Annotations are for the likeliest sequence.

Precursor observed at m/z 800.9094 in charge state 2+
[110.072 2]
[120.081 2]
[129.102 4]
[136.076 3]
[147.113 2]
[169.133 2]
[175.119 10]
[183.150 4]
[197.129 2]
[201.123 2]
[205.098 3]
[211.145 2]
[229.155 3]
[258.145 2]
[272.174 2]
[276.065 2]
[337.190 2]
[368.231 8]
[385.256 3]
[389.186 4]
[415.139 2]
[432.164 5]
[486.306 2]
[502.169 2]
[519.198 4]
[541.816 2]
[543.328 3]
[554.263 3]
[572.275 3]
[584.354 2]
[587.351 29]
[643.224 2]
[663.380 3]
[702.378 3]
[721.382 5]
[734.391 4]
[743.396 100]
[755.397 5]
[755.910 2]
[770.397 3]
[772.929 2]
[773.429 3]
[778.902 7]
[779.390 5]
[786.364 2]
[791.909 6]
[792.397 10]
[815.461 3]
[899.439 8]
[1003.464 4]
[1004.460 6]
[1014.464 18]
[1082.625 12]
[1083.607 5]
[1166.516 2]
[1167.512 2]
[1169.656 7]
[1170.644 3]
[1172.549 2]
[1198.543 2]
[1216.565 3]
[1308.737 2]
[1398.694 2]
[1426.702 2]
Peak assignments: 175.119 [y(1)]; 385.256 [y(3)]; 486.306 [y(4)]; 587.351 [y(5)]; 702.378 [y(6)]; 815.461 [y(7)]; 1082.625 [y(10)]; 541.816 [y(10)++]; 1169.656 [y(11)]; 663.380 [y(12)++]; 743.396 [y(13)++]; 276.065 [b(2)]; 432.164 [b(3)]; 519.198 [b(4)]; 786.364 [b(7)]; 899.439 [b(8)]; 1014.464 [b(9)]; 1216.565 [b(11)]; 1426.702 [b(13)]; 368.231 [y(3)-NH3]; 1308.737 [y(12)-NH3]; 734.391 [y(13)-H2O++]; 415.139 [b(3)-NH3]; 502.169 [b(4)-NH3]; 1198.543 [b(11)-H2O]; 791.909 [precursor-H2O++]; 792.397 [precursor-NH3++]; 183.150 [internal PI-CO]; 211.145 [internal PI]
Sequence: DC(cam)RSPGLLDTTPIR
Certainty: secure, 99%
Calculated mass: 1599.8039 Da
Bonds covered: 10 of 13
Measured neutral mass: 1599.804 Da

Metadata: Sample conditions: run type: standard. Peptide fragmentation: HCD. Source: synthetic peptides.